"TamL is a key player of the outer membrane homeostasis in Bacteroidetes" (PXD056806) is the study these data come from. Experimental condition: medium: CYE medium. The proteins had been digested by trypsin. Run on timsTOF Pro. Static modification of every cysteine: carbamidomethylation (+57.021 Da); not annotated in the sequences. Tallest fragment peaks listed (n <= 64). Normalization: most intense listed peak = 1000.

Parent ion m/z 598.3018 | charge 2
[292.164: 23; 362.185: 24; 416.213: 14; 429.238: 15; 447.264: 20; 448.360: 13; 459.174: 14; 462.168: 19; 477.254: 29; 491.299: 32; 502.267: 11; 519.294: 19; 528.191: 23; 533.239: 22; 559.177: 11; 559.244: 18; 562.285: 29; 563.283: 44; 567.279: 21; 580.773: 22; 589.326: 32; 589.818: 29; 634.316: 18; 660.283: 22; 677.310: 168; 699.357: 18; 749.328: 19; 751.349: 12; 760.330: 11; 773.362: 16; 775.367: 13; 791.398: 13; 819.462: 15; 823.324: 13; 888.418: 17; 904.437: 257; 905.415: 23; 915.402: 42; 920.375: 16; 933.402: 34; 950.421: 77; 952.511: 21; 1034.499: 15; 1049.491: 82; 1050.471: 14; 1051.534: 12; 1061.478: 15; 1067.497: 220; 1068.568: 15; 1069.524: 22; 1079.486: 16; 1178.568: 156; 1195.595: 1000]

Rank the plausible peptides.
KYNIDDSNVK (99%)

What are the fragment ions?
292.164 (b2), 429.238 (y4-18), 447.264 (y4), 491.299 (a4), 502.267 (b4-17), 519.294 (b4), 562.285 (y5), 634.316 (b5), 660.283 (y6-17), 677.310 (y6), 773.362 (y7-17), 904.437 (y8), 933.402 (b8-17), 950.421 (b8), 1049.491 (b9), 1050.471 (y9-17), 1067.497 (y9), 1195.595 (precursor)

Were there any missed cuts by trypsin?
Missed sites: 1, after K1.